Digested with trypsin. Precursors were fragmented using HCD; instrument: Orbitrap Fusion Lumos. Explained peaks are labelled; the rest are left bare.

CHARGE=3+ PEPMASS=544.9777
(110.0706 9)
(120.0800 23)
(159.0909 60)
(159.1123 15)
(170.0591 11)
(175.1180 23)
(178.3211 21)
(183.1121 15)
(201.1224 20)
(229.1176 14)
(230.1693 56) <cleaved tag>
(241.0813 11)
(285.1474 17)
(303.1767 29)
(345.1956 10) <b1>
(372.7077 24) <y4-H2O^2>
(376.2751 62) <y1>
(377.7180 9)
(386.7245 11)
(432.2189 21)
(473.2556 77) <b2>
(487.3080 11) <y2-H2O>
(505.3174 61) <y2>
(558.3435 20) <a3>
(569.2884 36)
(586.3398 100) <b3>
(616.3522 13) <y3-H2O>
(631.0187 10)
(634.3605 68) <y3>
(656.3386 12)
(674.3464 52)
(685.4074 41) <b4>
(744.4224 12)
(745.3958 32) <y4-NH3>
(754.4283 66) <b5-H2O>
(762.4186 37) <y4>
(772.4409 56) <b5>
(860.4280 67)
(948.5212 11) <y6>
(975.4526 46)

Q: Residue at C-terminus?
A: K = lysine.

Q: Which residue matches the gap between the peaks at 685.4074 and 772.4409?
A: The distance between the peaks is 87.0335, which fits the residue mass of serine (S), 87.0320.

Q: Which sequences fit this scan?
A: [TMT6plex]-DQIVSVQEEK[TMT6plex] (confident)

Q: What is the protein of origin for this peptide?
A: Shootin-1 (SHTN1, A0MZ66), residues 149 to 158.

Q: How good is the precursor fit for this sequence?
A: The m/z should be 544.9785 in theory, so the error is -1.4 ppm.